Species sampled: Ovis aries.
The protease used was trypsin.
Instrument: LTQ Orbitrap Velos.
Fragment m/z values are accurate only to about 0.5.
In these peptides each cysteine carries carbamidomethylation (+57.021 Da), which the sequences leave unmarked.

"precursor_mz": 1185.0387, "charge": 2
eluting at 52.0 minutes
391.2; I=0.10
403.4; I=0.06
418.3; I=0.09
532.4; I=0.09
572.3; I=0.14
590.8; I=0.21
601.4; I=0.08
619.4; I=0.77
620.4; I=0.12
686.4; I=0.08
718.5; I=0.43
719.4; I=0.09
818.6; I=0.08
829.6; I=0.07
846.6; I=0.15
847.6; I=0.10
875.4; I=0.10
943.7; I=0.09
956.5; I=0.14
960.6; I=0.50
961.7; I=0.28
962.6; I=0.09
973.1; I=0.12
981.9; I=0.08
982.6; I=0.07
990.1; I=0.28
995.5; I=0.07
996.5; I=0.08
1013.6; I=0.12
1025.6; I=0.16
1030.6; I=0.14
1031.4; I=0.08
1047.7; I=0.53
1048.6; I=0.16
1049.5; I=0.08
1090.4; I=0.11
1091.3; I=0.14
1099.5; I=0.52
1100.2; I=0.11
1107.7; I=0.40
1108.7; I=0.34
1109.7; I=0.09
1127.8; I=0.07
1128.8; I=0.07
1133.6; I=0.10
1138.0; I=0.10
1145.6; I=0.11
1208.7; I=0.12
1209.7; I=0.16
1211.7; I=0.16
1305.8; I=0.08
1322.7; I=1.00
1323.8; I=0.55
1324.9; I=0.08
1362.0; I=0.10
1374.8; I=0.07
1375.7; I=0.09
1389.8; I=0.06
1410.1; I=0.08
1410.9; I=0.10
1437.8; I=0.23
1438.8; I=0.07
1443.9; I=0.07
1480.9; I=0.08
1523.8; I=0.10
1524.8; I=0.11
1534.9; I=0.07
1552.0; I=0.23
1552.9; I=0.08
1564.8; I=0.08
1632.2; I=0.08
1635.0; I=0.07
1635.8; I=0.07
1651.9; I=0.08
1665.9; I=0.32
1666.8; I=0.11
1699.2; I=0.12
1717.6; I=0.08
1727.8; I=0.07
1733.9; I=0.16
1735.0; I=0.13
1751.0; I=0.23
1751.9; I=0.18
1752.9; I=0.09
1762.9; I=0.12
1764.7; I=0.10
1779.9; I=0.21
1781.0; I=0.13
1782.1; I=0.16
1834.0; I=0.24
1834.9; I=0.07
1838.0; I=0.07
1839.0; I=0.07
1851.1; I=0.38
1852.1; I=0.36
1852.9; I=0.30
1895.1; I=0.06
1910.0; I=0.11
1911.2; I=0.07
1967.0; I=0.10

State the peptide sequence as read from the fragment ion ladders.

Precursor: m/z 1185.0387; charge: 2+; neutral mass: 2368.063 Da.

Reading the y ions from the C-terminus, with water plus a proton (19.018) as the start:
y? 403.4: +384.4 = an open gap
y? 532.4: +129.0 = E
y? 619.4: +87.0 = S
y? 718.5: +99.1 = V
y? 846.6: +128.1 = K/Q
y? 960.6: +114.0 = N
y? 1107.7: +147.1 = F
y? 1208.7: +101.0 = T
y? 1322.7: +114.0 = N
y? 1437.8: +115.1 = D
y? 1552.0: +114.2 = N
y? 1665.9: +113.9 = N
y? 1779.9: +114.0 = N
y? 1851.1: +71.2 = A
The last y ion falls 518.0 short of MH+, which corresponds to an open gap

The b ladder begins at 1.007 (a proton) and is read from the N-terminus:
b? 391.2: +390.2 = an open gap
b? 818.6: +427.4 = an open gap
b? 1047.7: +229.1 = a gap that could be D + N, or K/Q + T
b? 1523.8: +476.1 = an open gap
b? 1651.9: +128.1 = K/Q
b? 1751.0: +99.1 = V
b? 1838.0: +87.0 = S
b? 1967.0: +129.0 = E
Interval from the last b ion to the full peptide (MH+ less H2O): 384.1 = an open gap

Between the cleavages of b 391.2 and y 1851.1, by the precursor mass: 127.8 = K/Q

That gives (390.2 Da)(K/Q)ANNNDNTFN(K/Q)VSE(384.4 Da); these steps do not settle the rest.

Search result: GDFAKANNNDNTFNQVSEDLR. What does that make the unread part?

GDFA accounts for the 390.2 gap (calc. 390.154).
DLR accounts for the 384.4 gap (calc. 384.212).
The whole peptide comes to 2368.068 Da, against 2368.063 measured.

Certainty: secure
Peak labels: 403.4 (y3) | 532.4 (y4) | 619.4 (y5) | 718.5 (y6) | 846.6 (y7) | 960.6 (y8) | 1107.7 (y9) | 1208.7 (y10) | 1322.7 (y11) | 1437.8 (y12) | 1552.0 (y13) | 1665.9 (y14) | 1779.9 (y15) | 1851.1 (y16) | 990.1 (y17 2+) | 1025.6 (y18 2+) | 1099.5 (y19 2+) | 391.2 (b4) | 818.6 (b8) | 1047.7 (b10) | 1523.8 (b14) | 1651.9 (b15) | 1751.0 (b16) | 1838.0 (b17) | 1967.0 (b18) | 601.4 (y5-H2O) | 829.6 (y7-NH3) | 1534.9 (y13-NH3) | 1762.9 (y15-NH3) | 1090.4 (y19-H2O 2+) | 572.3 (b6-H2O) | 686.4 (b7-H2O) | 1030.6 (b10-NH3) | 1733.9 (b16-NH3) | 620.4 (y5 M+1) | 719.4 (y6 M+1) | 847.6 (y7 M+1) | 961.7 (y8 M+1) | 1031.4 (b10-NH3 M+1) | 1048.6 (b10 M+1) | 1108.7 (y9 M+1) | 1323.8 (y11 M+1) | 1438.8 (y12 M+1) | 1524.8 (b14 M+1) | 1552.9 (y13 M+1) | 1666.8 (y14 M+1) | 1735.0 (b16-NH3 M+1) | 1751.9 (b16 M+1) | 1781.0 (y15 M+1) | 1839.0 (b17 M+1) | 1852.1 (y16 M+1)